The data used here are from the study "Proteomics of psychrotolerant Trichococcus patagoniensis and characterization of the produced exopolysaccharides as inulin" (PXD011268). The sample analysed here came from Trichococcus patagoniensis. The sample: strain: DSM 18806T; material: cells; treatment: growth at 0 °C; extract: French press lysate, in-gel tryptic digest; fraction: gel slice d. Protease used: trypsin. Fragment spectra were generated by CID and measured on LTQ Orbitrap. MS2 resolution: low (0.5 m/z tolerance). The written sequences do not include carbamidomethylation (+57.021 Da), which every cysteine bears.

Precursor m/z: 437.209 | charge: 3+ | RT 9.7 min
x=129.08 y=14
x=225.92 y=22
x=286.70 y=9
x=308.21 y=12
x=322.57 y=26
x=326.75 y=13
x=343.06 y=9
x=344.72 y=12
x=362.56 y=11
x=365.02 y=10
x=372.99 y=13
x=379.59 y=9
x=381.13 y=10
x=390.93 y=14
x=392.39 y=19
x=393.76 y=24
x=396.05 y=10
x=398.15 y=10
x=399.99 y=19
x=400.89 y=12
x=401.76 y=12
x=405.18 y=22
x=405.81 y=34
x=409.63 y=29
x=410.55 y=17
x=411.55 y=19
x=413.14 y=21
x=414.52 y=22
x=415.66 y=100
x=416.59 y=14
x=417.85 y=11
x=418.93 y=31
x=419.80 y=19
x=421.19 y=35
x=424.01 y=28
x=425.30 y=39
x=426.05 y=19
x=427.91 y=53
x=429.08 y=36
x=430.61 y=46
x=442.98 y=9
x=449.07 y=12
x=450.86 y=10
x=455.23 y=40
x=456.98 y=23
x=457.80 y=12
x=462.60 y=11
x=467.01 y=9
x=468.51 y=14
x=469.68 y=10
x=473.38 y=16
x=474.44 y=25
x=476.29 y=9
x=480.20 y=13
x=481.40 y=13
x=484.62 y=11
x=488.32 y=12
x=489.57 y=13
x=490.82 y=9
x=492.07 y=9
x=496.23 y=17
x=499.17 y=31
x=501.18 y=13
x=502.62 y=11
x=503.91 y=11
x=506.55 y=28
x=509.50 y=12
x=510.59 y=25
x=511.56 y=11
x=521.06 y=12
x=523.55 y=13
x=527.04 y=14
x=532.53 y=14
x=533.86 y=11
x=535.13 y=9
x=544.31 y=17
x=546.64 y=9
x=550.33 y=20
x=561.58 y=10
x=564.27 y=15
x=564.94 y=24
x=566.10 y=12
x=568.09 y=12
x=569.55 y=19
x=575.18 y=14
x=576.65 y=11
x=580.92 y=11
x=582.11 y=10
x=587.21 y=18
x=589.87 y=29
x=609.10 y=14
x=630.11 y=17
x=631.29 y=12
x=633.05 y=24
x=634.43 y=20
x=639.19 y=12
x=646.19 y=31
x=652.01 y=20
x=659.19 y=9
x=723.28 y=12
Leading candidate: (pyro)-QASMVSASDM(ox)KR (0.90)
Theoretical neutral mass: 1308.5802 Da
Matched intensity: 9%
Source protein: Large ribosomal subunit protein bL35 (rpmI, A0A2T5IR04)
Organism: Trichococcus patagoniensis
Order not fixed by the main ion series: Q1-A2, S3-M4, A7-D9, M10-R12
Assignments: 723.28 (y6); 405.81 (y7²⁺); 455.23 (y8²⁺); 564.27 (y10²⁺); 587.21 (b6); 430.61 (b9²⁺)